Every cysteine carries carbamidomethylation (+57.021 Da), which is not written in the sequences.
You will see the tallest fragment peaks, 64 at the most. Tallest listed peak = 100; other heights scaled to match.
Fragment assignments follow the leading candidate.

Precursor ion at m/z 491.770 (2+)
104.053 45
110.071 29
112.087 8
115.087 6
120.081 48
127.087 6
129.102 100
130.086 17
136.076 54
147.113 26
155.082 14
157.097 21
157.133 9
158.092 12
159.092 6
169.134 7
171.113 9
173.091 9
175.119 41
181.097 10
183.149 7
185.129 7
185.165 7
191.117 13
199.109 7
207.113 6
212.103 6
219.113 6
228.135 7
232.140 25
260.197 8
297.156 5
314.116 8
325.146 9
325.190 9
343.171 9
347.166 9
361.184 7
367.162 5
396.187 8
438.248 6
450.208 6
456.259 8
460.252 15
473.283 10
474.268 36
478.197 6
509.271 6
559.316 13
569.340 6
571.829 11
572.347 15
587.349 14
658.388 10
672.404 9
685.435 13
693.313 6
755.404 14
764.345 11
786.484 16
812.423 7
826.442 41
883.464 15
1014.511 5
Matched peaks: 112.087 = R-NH3 immonium, 129.102 = a2, 157.097 = b2, 158.092 = y1-NH3, 175.119 = y1, 228.135 = b3, 232.140 = y2, 297.156 = a4, 325.146 = b4, 343.171 = y3-H2O, 361.184 = y3, 396.187 = b5, 456.259 = y4-H2O, 474.268 = y4, 509.271 = b6, 569.340 = y5-H2O, 587.349 = y5, 658.388 = y6, 755.404 = y7, 826.442 = y8
Matches:
#1 GVAD[Dehydrated]AILEGR, probable, 90%
PTMs: dehydration on D4
Elemental formula: C42H71N13O14
Calculated monoisotopic mass: 981.5243 Da
Intensity explained: 41%
Bond coverage: 8 of 9
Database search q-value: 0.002
Protein: Small ribosomal subunit protein uS2 (rpsB, Q1LNF8)
Location: 215-224
Protein's organism: Cupriavidus metallidurans
Neutral mass: 981.525 Da
Residues whose order the peaks leave open: G1-V2

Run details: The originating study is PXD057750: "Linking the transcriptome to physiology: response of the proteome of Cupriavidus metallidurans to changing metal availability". The sample is from Cupriavidus metallidurans CH34. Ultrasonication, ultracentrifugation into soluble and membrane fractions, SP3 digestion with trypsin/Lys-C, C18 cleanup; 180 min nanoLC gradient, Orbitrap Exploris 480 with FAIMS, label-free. The sample: medium: Tris-buffered mineral salt medium with sodium gluconate. The protease used was trypsin. How were the spectra acquired? On Orbitrap Exploris 480, using HCD.